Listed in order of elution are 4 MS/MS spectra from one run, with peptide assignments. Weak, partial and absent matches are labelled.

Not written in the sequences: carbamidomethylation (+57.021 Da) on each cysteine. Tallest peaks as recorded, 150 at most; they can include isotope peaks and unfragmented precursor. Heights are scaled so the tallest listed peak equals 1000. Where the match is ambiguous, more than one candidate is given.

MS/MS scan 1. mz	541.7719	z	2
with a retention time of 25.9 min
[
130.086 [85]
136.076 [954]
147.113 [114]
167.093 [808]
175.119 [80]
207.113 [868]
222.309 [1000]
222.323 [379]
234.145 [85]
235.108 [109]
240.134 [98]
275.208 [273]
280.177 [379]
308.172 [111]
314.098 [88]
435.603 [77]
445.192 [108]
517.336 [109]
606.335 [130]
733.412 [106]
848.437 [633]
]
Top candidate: no peptide assigned

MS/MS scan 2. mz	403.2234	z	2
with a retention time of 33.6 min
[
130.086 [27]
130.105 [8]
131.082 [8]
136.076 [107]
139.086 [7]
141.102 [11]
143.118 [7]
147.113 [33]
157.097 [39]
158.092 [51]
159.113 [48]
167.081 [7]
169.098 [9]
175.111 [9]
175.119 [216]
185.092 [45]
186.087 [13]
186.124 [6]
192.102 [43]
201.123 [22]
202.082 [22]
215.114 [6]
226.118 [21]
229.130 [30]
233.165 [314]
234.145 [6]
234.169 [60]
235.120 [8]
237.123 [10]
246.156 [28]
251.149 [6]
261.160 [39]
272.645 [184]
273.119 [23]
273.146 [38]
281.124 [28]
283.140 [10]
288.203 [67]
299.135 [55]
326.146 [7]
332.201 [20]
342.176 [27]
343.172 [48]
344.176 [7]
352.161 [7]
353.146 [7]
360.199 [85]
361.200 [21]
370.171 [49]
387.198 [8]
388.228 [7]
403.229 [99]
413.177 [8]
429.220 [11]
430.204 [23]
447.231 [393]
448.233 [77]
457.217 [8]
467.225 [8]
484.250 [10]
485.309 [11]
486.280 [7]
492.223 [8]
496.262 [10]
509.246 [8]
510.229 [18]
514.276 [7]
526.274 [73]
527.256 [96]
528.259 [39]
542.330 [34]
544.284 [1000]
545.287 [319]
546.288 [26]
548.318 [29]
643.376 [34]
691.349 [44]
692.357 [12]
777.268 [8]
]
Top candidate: no confident match

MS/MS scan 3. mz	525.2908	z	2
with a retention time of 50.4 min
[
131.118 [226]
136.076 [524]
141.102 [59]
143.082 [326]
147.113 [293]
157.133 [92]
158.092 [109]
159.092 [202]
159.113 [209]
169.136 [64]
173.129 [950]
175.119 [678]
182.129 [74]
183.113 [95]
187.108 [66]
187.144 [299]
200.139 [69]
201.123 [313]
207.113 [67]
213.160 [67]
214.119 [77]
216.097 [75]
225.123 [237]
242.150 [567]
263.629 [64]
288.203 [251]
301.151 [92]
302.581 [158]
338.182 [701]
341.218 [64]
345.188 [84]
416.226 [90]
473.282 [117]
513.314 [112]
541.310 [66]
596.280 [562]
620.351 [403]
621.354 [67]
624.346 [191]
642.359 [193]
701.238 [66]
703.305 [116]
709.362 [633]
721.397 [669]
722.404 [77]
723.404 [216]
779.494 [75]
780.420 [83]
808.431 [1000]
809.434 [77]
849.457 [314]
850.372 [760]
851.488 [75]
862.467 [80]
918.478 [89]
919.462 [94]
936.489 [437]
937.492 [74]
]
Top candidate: LSQTFNAIR (confident, 98%)
Peak annotations:
ion	m/z
y1-NH3+	158.092
a2+	173.129
y1+	175.119
b2-H2O+	183.113
b2+	201.123
y2+	288.203
y7-H2O++	416.226
y4+	473.282
y5+	620.351
y5+ iso1	621.354
y6+	721.397
y6+ iso1	722.404
y7+	849.457
y8-H2O+	918.478
y8-NH3+	919.462
y8+	936.489
y8+ iso1	937.492

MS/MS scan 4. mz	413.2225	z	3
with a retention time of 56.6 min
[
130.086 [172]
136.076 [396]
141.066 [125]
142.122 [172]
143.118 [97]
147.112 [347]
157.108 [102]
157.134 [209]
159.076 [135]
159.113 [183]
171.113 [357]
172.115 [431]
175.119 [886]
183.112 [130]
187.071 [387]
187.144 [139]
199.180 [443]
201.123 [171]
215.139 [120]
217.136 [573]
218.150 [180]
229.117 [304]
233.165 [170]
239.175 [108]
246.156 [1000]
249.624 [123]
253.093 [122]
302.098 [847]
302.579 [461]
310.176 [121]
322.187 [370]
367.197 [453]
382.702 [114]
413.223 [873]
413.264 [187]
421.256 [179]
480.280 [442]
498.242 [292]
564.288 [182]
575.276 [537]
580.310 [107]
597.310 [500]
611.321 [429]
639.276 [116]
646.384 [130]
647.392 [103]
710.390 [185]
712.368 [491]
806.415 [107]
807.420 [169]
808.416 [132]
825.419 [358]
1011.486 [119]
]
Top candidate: LLDADLVHDAR (confident, 98%)
Peak annotations:
ion	m/z
y1-H2O+	157.108
y1+	175.119
a2+	199.180
y2+	246.156
y4++	249.624
DAD internal	302.098
precursor+++	413.223
y4+	498.242
y5+	597.310
y6+	710.390
y7+	825.419
y9+	1011.486

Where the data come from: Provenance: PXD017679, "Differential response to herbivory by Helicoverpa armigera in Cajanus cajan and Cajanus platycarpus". The sample comes from Cajanus cajan. The sample: material: leaf. Digestion enzyme: trypsin. MS/MS acquired on Q Exactive HF.